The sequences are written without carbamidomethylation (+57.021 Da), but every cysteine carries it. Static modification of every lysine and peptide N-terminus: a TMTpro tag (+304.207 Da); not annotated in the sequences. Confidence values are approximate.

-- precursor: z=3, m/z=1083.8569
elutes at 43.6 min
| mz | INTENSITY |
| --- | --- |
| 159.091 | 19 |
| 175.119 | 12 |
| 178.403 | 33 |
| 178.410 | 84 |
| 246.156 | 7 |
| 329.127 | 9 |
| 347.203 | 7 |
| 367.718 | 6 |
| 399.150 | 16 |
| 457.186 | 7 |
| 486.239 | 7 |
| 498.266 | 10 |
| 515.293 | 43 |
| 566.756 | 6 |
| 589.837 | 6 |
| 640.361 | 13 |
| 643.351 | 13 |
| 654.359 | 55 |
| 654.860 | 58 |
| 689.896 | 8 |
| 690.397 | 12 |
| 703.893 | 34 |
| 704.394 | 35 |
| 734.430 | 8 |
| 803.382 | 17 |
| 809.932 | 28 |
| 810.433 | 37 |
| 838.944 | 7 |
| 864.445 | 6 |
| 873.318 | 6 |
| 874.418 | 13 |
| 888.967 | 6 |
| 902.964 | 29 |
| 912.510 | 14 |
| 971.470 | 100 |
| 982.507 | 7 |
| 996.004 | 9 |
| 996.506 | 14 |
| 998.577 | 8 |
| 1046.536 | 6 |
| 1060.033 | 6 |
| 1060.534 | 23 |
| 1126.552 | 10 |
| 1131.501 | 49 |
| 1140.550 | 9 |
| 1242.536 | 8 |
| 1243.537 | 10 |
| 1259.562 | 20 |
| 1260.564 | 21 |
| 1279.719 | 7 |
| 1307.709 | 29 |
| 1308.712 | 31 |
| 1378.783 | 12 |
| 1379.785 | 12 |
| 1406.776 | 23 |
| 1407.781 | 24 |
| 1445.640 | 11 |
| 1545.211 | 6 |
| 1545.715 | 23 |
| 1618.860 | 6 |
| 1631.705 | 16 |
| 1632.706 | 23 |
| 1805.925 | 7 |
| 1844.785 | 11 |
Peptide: CLRPALYEVPDGEWQCPACQPATAR (confident)
Modifications: only the fixed ones
Elemental formula: C134[13C]7H218N38[15N]2O42S3
Theoretical neutral mass: 3248.5490 Da
Share of listed intensity explained: 76%
Bond coverage: 16 of 24
Taxon: Homo sapiens
Precursor neutral mass: 3248.549 Da
Peak assignments: y9 at 971.470 | b8 2+ isotope at 654.860 | b8 2+ at 654.359 | y10 at 1131.501 | y5 at 515.293 | b11 2+ isotope at 810.433 | b9 2+ isotope at 704.394 | b9 2+ at 703.893 | b8 isotope at 1308.712 | b8 at 1307.709 | b13 2+ at 902.964 | b11 2+ at 809.932 | b9 isotope at 1407.781 | b9 at 1406.776 | y14 isotope at 1632.706 | y11 isotope at 1260.564 | y11 at 1259.562 | imm. W at 159.091 | y7 at 803.382 | y14 at 1631.705 | int. PDGE at 399.150 | b14 2+ isotope at 996.506 | y6 at 643.351 | y8 at 874.418 | a9 isotope at 1379.785 | a9 at 1378.783 | y1 at 175.119 | y12 at 1445.640 | y5-NH3 at 498.266 | y11-NH3 isotope at 1243.537 | int. CPA at 329.127 | b14 2+ at 996.004 | b6-NH3 at 998.577 | y11-NH3 at 1242.536 | b3 at 734.430 | int. QCPA at 457.186 | y2 at 246.156 | a8 at 1279.719 | y9 2+ at 486.239 | y3 at 347.203 | b11 at 1618.860 | b7 2+ at 589.837 | b3 2+ at 367.718 | b15 2+ at 1060.033

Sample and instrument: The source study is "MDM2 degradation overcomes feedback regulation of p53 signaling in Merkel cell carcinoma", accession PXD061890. The sample was obtained from Homo sapiens. Enzyme used for proteolysis: trypsin. The spectra come from Orbitrap Fusion Lumos, and fragmentation was by HCD.